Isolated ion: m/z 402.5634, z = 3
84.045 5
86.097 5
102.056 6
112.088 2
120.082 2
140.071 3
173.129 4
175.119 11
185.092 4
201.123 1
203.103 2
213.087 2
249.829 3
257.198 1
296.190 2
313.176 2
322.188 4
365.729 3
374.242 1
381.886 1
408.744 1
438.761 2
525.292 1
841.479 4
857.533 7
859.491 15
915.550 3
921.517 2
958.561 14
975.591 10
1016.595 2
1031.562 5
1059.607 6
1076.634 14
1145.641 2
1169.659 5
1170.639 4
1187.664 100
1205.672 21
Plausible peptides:
1. ETVERIFRR (prob. 0.99)
Modifications: none | Chemical formula: C52H88N18O15 | Mass error: +0.6 ppm | Matched intensity: 45% | Precursor neutral mass: 1204.668 Da
Peaks accounted for:
* 84.045 = immonium E-H2O
* 86.097 = immonium L/I
* 102.056 = a1
* 112.088 = immonium R-NH3
* 120.082 = immonium F
* 175.119 = y1
* 203.103 = a2
* 213.087 = b2-H2O
* 296.190 = y4^2+
* 365.729 = y5-NH3^2+
* 374.242 = y5^2+
* 438.761 = y6^2+
* 859.491 = y6-NH3
* 958.561 = y7-NH3
* 975.591 = y7
* 1031.562 = b8
* 1059.607 = y8-NH3
* 1076.634 = y8
* 1205.672 = parent

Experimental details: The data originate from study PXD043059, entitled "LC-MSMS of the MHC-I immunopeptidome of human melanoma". Derived from Homo sapiens. Conditions of this sample: extract: MHC class I immunoprecipitated peptides. Keep in mind that nobody digested this sample with a protease before measuring it. Measurements were performed with orbitrap as the instrument.